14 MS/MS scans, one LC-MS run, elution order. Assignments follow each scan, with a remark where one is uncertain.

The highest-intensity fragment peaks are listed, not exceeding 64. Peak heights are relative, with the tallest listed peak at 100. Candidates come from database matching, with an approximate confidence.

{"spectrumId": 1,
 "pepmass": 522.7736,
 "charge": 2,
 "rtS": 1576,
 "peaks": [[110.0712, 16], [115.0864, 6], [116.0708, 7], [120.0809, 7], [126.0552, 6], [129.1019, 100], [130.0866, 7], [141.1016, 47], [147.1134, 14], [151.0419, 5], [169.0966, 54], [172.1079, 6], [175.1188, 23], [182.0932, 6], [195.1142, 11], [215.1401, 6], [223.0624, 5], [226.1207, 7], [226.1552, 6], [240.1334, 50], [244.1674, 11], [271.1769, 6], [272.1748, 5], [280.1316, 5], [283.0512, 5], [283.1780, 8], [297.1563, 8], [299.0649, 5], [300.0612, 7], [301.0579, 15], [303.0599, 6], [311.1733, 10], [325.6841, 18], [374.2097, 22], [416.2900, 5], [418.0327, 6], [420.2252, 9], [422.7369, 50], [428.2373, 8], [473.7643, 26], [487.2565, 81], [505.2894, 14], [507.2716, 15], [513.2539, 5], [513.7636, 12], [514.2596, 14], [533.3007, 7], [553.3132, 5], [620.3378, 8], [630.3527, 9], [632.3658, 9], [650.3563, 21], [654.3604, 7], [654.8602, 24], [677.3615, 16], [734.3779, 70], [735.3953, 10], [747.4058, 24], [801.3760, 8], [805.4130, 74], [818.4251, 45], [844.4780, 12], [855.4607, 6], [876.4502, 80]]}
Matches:
* APAAGGSLSGTR - 0.99
Modified residues: none
Intensity explained: 48%
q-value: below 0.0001
Precursor neutral mass: 1043.533 Da
Fragment annotation: 175.1188 is y1; 420.2252 is y4; 533.3007 is y5; 620.3378 is y6; 677.3615 is y7; 734.3779 is y8; 805.4130 is y9; 876.4502 is y10; 487.2565 is y11^2; 169.0966 is b2; 240.1334 is b3; 311.1733 is b4; 141.1016 is a2; 283.1780 is a4; 513.7636 is prec-18^2; 514.2596 is prec-17^2; 297.1563 is internal PAAG

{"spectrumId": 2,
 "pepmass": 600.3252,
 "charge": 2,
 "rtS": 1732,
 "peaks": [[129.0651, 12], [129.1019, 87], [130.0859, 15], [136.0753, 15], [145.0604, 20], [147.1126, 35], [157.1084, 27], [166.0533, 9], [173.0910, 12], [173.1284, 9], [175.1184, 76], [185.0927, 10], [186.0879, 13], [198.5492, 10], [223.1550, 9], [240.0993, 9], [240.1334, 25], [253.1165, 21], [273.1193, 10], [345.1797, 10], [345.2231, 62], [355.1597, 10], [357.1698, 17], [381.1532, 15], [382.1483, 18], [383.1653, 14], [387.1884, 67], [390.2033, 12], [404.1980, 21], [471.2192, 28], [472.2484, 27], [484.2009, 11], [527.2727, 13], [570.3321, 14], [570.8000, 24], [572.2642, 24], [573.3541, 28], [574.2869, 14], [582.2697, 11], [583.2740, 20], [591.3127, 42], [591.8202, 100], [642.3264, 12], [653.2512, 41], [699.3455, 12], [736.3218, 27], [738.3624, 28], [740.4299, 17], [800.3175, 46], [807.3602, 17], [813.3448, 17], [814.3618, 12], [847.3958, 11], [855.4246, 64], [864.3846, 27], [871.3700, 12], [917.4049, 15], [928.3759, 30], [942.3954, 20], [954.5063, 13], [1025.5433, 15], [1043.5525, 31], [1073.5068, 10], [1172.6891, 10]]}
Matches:
* RPGAISTGDVAR - 0.90
Modified residues: none
Intensity explained: 28%
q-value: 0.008
Protein: Large ribosomal subunit protein uL3m (Mrpl3, A0A8C2MBR8)
Precursor neutral mass: 1198.636 Da
Fragment annotation: 175.1184 is y1; 345.2231 is y3; 1043.5525 is y11; 855.4246 is b9; 954.5063 is b10; 1025.5433 is b11; 157.1084 is y1-18; 591.3127 is prec-18^2; 591.8202 is prec-17^2

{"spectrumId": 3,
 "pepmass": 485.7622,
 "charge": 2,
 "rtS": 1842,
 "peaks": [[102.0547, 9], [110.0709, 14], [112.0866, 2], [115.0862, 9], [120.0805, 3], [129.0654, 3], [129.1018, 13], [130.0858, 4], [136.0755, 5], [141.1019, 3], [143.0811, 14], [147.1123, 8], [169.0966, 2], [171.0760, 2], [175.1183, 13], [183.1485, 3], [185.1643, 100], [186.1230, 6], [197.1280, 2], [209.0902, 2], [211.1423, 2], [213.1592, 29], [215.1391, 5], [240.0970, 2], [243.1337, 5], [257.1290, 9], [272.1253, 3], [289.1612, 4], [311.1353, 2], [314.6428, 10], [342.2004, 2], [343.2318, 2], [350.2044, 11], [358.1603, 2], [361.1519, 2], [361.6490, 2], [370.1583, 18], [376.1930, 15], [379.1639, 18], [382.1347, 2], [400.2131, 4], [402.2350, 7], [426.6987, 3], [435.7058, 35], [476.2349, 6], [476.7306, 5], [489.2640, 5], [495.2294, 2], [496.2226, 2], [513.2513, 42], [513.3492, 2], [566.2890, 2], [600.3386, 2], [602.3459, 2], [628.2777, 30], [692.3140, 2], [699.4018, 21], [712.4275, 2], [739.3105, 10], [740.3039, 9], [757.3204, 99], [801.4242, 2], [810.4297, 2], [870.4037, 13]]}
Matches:
* AAEPLSPSAK - 0.90
Modified residues: none
Intensity explained: 16%
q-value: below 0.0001
Protein: ATP-dependent RNA helicase SUPV3L1, mitochondrial (Supv3l1, G3H6T7)
Precursor neutral mass: 969.510 Da
Fragment annotation: 147.1123 is y1; 402.2350 is y4; 489.2640 is y5; 602.3459 is y6; 699.4018 is y7; 350.2044 is y7^2; 143.0811 is b2; 272.1253 is b3; 129.1018 is y1-18; 130.0858 is y1-17; 810.4297 is y8-18; 115.0862 is a2; 102.0547 is imm(E)

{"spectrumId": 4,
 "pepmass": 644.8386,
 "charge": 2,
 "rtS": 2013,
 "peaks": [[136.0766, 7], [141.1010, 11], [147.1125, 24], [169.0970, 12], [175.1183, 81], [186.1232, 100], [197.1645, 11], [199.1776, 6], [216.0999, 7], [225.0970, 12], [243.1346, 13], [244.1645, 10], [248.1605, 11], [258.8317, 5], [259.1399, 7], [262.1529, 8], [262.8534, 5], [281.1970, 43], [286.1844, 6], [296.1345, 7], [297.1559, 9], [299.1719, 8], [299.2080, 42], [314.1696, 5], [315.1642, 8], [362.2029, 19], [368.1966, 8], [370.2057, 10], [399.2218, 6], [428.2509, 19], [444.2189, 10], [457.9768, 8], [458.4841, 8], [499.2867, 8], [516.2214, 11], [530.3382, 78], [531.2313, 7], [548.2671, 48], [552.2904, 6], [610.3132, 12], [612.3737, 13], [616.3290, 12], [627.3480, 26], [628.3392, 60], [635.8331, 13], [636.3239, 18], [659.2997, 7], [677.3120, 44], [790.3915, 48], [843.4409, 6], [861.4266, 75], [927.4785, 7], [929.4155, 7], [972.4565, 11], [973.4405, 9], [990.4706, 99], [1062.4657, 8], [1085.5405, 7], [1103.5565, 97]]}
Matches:
* GKLEALEGENTK - 0.99
Modified residues: none
Intensity explained: 63%
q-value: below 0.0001
Precursor neutral mass: 1287.663 Da
Fragment annotation: 147.1125 is y1; 248.1605 is y2; 362.2029 is y3; 548.2671 is y5; 677.3120 is y6; 790.3915 is y7; 861.4266 is y8; 990.4706 is y9; 1103.5565 is y10; 616.3290 is y11^2; 186.1232 is b2; 299.2080 is b3; 428.2509 is b4; 499.2867 is b5; 612.3737 is b6; 927.4785 is b9; 659.2997 is y6-18; 972.4565 is y9-18; 973.4405 is y9-17; 1085.5405 is y10-18; 169.0970 is b2-17; 281.1970 is b3-18; 635.8331 is prec-18^2; 636.3239 is prec-17^2; 216.0999 is internal NT; 243.1346 is internal LE; 314.1696 is internal LEA

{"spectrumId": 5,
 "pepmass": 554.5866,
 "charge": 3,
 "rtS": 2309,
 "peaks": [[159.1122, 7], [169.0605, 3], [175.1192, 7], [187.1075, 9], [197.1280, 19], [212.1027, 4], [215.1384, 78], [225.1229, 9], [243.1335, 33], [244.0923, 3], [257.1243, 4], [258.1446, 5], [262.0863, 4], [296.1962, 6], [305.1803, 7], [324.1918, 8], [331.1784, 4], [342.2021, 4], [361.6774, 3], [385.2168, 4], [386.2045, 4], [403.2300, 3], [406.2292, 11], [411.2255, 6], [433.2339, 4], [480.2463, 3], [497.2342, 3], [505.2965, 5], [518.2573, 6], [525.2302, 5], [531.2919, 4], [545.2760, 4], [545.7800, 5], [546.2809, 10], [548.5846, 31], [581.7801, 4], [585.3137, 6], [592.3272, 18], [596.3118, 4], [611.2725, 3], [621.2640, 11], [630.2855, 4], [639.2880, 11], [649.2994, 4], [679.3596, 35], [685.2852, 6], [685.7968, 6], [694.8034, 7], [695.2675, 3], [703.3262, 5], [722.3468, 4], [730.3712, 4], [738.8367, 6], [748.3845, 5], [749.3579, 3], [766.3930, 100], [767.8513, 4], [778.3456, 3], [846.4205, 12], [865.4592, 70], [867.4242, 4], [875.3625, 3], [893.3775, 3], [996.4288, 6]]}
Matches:
* QGAQDRLDEMDQQK - 0.99
Modified residues: none
Intensity explained: 21%
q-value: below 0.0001
Precursor neutral mass: 1660.738 Da
Fragment annotation: 403.2300 is y3; 518.2573 is y4; 649.2994 is y5; 778.3456 is y6; 893.3775 is y7; 581.7801 is y9^2; 639.2880 is y10^2; 703.3262 is y11^2; 738.8367 is y12^2; 257.1243 is b3; 258.1446 is y2-17; 385.2168 is y3-18; 386.2045 is y3-17; 875.3625 is y7-18; 630.2855 is y10-18^2; 694.8034 is y11-17^2; 169.0605 is b2-17; 996.4288 is b9-17; 621.2640 is b11-18^2; 685.2852 is b12-18^2; 685.7968 is b12-17^2; 548.5846 is prec-18^3
Probably mixed in: EIVSSSVTSAK, charge 2, m/z 554.30; its peaks: 243.1335 is b2; 305.1803 is y3; 342.2021 is b3; 406.2292 is y4; 505.2965 is y5; 592.3272 is y6; 679.3596 is y7; 766.3930 is y8; 865.4592 is y9

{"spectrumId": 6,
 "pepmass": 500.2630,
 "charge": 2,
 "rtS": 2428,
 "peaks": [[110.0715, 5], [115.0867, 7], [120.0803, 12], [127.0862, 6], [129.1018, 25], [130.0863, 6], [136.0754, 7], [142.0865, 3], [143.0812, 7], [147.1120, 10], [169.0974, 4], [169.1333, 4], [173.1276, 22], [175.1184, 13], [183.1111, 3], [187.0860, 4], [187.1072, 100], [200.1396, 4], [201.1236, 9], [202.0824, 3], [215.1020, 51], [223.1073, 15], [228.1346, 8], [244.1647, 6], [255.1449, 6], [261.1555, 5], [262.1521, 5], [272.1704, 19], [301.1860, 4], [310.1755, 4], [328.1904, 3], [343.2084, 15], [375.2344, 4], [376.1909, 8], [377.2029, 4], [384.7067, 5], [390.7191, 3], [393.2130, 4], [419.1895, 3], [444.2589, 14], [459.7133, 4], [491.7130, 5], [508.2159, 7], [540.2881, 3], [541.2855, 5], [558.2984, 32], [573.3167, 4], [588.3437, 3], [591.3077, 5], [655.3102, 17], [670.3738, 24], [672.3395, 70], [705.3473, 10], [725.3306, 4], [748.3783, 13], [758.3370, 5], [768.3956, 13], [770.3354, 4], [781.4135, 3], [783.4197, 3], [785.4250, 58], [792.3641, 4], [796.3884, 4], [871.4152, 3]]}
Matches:
* DVLNNTAPR - 0.99
Modified residues: none
Intensity explained: 59%
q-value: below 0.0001
Precursor neutral mass: 998.511 Da
Fragment annotation: 175.1184 is y1; 272.1704 is y2; 343.2084 is y3; 444.2589 is y4; 558.2984 is y5; 672.3395 is y6; 785.4250 is y7; 393.2130 is y7^2; 215.1020 is b2; 255.1449 is y2-17; 540.2881 is y5-18; 655.3102 is y6-17; 768.3956 is y7-17; 384.7067 is y7-17^2; 310.1755 is b3-18; 187.1072 is a2; 169.0974 is internal AP; 200.1396 is internal LN-28; 228.1346 is internal LN

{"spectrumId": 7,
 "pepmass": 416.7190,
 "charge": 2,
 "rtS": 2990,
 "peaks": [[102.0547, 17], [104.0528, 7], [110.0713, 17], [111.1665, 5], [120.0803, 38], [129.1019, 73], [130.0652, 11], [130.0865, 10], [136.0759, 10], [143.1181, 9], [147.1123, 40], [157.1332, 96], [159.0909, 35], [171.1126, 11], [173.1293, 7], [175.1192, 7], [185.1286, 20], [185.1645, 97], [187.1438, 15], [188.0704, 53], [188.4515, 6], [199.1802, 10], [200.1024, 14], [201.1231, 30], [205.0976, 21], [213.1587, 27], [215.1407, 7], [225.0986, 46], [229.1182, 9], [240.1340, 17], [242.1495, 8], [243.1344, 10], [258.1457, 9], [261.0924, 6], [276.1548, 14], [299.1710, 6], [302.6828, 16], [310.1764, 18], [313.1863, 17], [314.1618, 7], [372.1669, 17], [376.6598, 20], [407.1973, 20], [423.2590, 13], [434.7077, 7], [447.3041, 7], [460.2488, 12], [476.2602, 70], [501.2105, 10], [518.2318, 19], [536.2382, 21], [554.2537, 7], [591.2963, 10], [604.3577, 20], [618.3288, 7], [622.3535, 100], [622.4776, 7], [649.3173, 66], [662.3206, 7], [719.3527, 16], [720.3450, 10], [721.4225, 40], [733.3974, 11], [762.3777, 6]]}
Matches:
* LGAMGLDR - 0.90
Modified residues: none
Intensity explained: 6%
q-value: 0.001
Precursor neutral mass: 831.423 Da
Fragment annotation: 175.1192 is y1; 460.2488 is y4; 591.2963 is y5; 662.3206 is y6; 719.3527 is y7; 171.1126 is b2; 242.1495 is b3; 143.1181 is a2; 104.0528 is imm(M)

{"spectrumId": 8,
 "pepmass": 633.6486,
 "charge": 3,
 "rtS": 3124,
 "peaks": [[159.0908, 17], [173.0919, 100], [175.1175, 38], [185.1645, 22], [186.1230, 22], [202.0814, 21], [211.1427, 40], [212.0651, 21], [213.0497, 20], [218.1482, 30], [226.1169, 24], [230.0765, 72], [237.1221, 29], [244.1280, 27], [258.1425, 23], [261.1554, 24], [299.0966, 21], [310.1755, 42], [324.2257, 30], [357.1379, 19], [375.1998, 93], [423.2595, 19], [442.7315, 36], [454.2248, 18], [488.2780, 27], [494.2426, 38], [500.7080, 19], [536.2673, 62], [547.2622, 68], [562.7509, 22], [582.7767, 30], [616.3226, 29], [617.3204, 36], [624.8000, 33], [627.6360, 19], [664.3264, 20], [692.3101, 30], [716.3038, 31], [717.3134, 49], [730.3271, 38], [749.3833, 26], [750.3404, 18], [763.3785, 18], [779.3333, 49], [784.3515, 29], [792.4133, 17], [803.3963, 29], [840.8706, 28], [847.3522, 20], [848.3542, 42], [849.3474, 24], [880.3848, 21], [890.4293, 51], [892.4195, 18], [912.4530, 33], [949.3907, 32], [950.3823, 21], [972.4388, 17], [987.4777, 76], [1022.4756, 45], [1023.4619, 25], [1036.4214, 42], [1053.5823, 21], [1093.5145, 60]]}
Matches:
* GTLKPHDYPSWEGGINK - 0.99
Modified residues: none
Intensity explained: 24%
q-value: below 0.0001
Protein: Phytanoyl-CoA dioxygenase, peroxisomal (Phyh, G3GVQ7)
Precursor neutral mass: 1897.924 Da
Fragment annotation: 261.1554 is y2; 488.2780 is y5; 617.3204 is y6; 803.3963 is y7; 890.4293 is y8; 987.4777 is y9; 494.2426 is y9^2; 750.3404 is y13^2; 749.3833 is b7; 375.1998 is b7^2; 912.4530 is b8; 244.1280 is y2-17; 627.6360 is prec-18^3; 159.0908 is imm(W)

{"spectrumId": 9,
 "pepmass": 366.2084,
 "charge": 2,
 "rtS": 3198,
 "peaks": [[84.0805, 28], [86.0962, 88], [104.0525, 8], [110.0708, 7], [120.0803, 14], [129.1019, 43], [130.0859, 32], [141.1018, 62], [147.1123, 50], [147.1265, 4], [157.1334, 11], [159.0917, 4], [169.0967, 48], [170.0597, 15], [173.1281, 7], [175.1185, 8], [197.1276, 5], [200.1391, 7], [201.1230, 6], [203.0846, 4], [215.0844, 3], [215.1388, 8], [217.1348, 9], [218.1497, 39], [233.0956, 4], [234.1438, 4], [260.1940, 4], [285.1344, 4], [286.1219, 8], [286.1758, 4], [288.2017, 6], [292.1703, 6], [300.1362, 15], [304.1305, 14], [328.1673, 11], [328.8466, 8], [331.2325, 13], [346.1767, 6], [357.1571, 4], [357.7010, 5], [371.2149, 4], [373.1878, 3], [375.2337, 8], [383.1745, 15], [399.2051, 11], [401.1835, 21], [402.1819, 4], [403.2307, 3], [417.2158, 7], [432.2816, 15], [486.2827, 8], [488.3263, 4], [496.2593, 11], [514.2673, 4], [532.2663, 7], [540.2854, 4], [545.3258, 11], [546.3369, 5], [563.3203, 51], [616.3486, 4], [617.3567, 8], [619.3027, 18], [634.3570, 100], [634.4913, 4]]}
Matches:
* KAEANAK - 0.90
Modified residues: none
Intensity explained: 24%
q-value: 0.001
Precursor neutral mass: 730.402 Da
Fragment annotation: 147.1123 is y1; 218.1497 is y2; 403.2307 is y4; 532.2663 is y5; 200.1391 is b2; 514.2673 is b5; 129.1019 is y1-18; 130.0859 is y1-17; 201.1230 is y2-17; 496.2593 is b5-18; 84.0805 is imm(K-17)

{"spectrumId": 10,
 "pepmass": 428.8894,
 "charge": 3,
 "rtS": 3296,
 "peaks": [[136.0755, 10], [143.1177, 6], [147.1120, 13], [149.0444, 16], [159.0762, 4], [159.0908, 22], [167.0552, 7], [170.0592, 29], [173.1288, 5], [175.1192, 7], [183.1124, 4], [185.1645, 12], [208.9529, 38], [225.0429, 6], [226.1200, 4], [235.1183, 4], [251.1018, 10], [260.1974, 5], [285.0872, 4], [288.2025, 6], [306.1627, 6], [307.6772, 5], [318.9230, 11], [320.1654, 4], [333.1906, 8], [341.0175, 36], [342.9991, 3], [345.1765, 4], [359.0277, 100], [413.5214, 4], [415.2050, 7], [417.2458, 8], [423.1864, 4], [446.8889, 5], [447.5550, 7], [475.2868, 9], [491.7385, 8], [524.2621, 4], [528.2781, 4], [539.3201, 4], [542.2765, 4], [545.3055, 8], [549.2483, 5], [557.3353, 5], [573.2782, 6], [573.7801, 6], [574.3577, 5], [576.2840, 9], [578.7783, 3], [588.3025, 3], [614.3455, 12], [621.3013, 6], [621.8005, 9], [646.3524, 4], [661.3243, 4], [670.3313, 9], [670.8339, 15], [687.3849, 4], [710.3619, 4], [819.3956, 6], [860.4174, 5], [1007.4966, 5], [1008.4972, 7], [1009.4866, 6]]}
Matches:
* FKDTFTQELR - 0.90
Modified residues: none
Intensity explained: 8%
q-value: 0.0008
Precursor neutral mass: 1283.646 Da
Fragment annotation: 175.1192 is y1; 288.2025 is y2; 417.2458 is y3; 545.3055 is y4; 646.3524 is y5; 1009.4866 is y8; 528.2781 is y4-17; 621.3013 is b5-18

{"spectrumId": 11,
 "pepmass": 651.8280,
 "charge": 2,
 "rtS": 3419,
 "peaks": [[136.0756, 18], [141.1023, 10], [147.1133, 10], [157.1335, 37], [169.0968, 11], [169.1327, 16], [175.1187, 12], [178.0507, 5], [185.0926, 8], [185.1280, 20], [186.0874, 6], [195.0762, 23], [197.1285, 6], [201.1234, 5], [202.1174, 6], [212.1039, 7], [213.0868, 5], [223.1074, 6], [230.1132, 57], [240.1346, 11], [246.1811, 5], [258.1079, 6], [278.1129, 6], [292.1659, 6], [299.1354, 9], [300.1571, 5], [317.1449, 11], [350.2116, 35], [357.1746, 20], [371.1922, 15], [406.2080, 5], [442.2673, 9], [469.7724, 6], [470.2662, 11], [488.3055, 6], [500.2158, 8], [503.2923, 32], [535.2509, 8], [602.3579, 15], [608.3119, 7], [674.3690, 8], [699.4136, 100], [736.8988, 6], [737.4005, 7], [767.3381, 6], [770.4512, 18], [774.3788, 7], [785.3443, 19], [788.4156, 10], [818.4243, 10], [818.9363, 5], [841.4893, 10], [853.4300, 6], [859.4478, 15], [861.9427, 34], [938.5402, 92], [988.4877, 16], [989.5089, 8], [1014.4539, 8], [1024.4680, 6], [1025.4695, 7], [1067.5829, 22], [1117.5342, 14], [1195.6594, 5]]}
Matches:
* SPAC[Carbamidomethyl]FTLHELK - 0.55
Precursor neutral mass: 1301.641 Da
Fragment annotation: 147.1133 is y1; 608.3119 is y10^2; 185.0926 is b2; 1025.4695 is b9-18

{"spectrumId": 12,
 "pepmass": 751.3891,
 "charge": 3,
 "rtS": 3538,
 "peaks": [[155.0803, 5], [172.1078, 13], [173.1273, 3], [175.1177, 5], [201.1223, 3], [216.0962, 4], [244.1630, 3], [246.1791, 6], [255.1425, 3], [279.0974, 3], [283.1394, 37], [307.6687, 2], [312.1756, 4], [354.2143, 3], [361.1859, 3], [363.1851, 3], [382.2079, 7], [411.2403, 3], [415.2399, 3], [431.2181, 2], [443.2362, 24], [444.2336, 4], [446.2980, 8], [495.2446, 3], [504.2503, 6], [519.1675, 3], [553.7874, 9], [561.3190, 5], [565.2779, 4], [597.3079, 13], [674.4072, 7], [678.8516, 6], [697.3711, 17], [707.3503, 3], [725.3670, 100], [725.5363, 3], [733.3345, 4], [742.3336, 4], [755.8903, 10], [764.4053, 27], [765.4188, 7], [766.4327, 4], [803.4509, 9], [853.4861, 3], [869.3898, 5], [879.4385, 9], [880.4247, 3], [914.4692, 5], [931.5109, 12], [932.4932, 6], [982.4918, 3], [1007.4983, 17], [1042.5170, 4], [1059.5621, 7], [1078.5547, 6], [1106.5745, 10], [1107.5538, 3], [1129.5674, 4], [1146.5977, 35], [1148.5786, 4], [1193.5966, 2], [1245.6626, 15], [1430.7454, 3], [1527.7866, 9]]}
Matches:
* RGAGTPGQPGQVSQQELDTVVK - 0.99
Modified residues: none
Intensity explained: 80%
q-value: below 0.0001
Precursor neutral mass: 2251.145 Da
Fragment annotation: 246.1791 is y2; 173.1273 is y3^2; 446.2980 is y4; 561.3190 is y5; 674.4072 is y6; 803.4509 is y7; 931.5109 is y8; 1059.5621 is y9; 1146.5977 is y10; 1245.6626 is y11; 1430.7454 is y13; 1527.7866 is y14; 764.4053 is y14^2; 443.2362 is b5; 597.3079 is b7; 725.3670 is b8; 363.1851 is b8^2; 879.4385 is b10; 1007.4983 is b11; 504.2503 is b11^2; 1106.5745 is b12; 553.7874 is b12^2; 1193.5966 is b13; 914.4692 is y8-17; 1129.5674 is y10-17; 678.8516 is y12-17^2; 755.8903 is y14-17^2; 707.3503 is b8-18; 431.2181 is b10-18^2; 495.2446 is b11-18^2; 415.2399 is a5; 697.3711 is a8; 155.0803 is internal PG; 201.1223 is internal TV; 216.0962 is internal SQ; 283.1394 is internal PGQ; 382.2079 is internal PGQV

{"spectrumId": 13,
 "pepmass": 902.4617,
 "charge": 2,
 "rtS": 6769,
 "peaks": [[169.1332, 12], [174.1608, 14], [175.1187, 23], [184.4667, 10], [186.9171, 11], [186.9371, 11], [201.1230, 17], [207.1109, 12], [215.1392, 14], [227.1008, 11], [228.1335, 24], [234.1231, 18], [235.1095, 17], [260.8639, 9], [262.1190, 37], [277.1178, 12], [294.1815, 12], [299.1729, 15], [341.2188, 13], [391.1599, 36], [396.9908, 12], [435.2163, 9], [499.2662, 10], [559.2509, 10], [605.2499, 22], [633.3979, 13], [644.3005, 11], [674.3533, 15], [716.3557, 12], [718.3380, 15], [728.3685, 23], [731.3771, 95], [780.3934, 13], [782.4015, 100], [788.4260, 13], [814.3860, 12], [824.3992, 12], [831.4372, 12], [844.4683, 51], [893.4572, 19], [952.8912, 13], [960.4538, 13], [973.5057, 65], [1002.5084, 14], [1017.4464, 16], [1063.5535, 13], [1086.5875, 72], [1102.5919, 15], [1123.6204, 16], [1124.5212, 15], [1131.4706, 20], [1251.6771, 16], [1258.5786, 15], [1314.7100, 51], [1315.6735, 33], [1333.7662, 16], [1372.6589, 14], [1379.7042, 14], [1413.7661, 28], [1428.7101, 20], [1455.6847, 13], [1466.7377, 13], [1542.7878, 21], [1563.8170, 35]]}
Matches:
* NFEVDLLEIGGSQNLR - 0.99
Modified residues: none
Intensity explained: 47%
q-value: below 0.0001
Precursor neutral mass: 1802.909 Da
Fragment annotation: 175.1187 is y1; 674.3533 is y6; 731.3771 is y7; 844.4683 is y8; 973.5057 is y9; 1086.5875 is y10; 1314.7100 is y12; 1413.7661 is y13; 1542.7878 is y14; 262.1190 is b2; 391.1599 is b3; 605.2499 is b5; 718.3380 is b6; 831.4372 is b7; 960.4538 is b8; 814.3860 is b7-17; 234.1231 is a2; 893.4572 is prec-18^2; 228.1335 is internal NL; 277.1178 is internal FE

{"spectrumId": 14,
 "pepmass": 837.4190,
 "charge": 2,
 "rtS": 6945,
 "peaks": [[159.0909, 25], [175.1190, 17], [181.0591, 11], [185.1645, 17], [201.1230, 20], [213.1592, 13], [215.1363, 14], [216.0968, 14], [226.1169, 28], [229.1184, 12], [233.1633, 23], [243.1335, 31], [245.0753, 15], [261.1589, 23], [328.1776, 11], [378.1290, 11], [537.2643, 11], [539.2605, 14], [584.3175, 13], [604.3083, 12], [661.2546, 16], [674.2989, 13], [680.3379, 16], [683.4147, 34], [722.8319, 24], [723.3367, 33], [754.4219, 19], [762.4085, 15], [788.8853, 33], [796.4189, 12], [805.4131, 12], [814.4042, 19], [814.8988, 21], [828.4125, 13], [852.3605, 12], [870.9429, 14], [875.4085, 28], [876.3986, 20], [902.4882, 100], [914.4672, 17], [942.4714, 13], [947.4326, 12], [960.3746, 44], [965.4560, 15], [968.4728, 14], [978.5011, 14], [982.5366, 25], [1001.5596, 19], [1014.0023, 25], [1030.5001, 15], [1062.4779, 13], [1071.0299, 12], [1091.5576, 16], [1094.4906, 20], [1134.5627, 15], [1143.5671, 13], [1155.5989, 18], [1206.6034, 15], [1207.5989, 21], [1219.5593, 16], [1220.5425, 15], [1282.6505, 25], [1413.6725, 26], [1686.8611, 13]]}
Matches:
* LFMDGQEVAVVYFR - 0.90
Modified residues: none
Intensity explained: 16%
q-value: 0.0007
Protein: Glutathione synthetase (Gss, G3HAP7)
Precursor neutral mass: 1672.823 Da
Fragment annotation: 175.1190 is y1; 584.3175 is y4; 754.4219 is y6; 982.5366 is y8; 1282.6505 is y11; 1413.6725 is y12; 261.1589 is b2; 674.2989 is b6-18; 233.1633 is a2; 828.4125 is prec-18^2

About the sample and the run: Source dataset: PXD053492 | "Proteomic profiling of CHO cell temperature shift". The material is from Cricetulus griseus. Sample conditions: strain: CHO-K1 (monoclonal antibody producing); material: cells; medium: SFM-II; treatment: temperature shift to 31 °C. Peptides were produced with trypsin as the protease. Instrument = Orbitrap Eclipse; fragmentation = HCD.